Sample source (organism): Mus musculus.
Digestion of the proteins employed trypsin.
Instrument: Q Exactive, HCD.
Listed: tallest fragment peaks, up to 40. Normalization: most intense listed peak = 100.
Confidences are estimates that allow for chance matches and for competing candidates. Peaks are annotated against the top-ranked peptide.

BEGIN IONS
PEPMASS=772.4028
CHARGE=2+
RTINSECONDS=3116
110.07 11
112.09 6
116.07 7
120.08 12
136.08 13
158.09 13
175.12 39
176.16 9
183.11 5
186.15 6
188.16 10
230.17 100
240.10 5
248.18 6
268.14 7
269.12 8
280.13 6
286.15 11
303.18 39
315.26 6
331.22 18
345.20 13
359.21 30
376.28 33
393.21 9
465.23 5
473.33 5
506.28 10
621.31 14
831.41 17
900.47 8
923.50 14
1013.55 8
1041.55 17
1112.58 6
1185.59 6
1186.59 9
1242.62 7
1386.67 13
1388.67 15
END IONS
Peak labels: {"175.12": "y1", "303.18": "y2", "923.50": "y8", "1185.59": "y10", "359.21": "b1", "506.28": "b2", "621.31": "b3", "831.41": "b5", "1041.55": "b7", "1112.58": "b8", "158.09": "y1-17", "286.15": "y2-17", "331.22": "a1", "1013.55": "a7", "112.09": "immonium R-17", "120.08": "immonium F", "230.17": "whole tag", "1186.59": "y10+i"}
Likeliest peptide: (+229.16)-EFDD(-18.01)LPLAEQR
Confidence: 0.85
Runners-up: anything else (0.15)
Formula: C66[13C]4H107N16[15N]O22; Calculated mass: 1542.7881 Da; Error: +1.9 ppm; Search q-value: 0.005; Source protein: Sarcoplasmic/endoplasmic reticulum calcium ATPase 1 (Atp2a1, Q8R429); Protein positions: 657-667; Species: Mus musculus